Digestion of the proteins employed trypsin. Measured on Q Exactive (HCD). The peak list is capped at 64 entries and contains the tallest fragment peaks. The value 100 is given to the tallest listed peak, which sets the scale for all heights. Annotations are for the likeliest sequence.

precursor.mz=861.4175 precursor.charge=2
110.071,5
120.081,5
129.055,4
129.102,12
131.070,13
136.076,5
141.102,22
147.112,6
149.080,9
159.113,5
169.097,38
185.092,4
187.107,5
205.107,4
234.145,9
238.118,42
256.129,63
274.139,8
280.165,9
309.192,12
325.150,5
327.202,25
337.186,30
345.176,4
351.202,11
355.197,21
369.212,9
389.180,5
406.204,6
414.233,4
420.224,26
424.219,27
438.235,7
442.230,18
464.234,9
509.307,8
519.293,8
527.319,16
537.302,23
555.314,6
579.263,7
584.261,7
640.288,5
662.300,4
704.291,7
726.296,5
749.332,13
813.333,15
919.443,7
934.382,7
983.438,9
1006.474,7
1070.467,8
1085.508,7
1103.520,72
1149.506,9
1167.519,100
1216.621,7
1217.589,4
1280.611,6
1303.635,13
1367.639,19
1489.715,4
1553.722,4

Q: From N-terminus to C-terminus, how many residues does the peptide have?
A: A total of 17 residues.

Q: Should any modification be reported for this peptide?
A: Yes, report oxidation on M12.

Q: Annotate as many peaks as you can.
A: 147.11 y1 +K, 234.15 y2 +S, 464.23 y4 +TE, 579.26 y5 +D, 726.30 y6 +M[Oxidation], 813.33 y7 +S, 983.44 y9 +GI, 1070.47 y10 +S, 1167.52 y11 +P, 584.26 y11++, 1280.61 y12 +L, 1367.64 y13 +S, 1553.72 y15 +SV, 169.10 b2 +PA, 256.13 b3 +S, 355.20 b4 +V, 442.23 b5 +S, 555.31 b6 +L, 129.10 y1-H2O, 345.18 y3-H2O, 662.30 y6-CH4SO, 749.33 y7-CH4SO, 1006.47 y10-CH4SO, 1103.52 y11-CH4SO, 1149.51 y11-H2O, 1303.64 y13-CH4SO, 238.12 b3-H2O, 337.19 b4-H2O, 424.22 b5-H2O, 537.30 b6-H2O, 141.10 a2, 327.20 a4, 414.23 a5, 527.32 a6, 159.11 internal-SV-CO, 185.09 internal-PS, 187.11 internal-SV, 274.14 internal-SVS

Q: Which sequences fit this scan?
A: PASVSLPSGISM[Oxidation]DTESK
Confidence: high
Also possible: -

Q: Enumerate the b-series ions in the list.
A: b2, b3, b4, b5 and b6.

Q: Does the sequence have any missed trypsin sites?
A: There are none.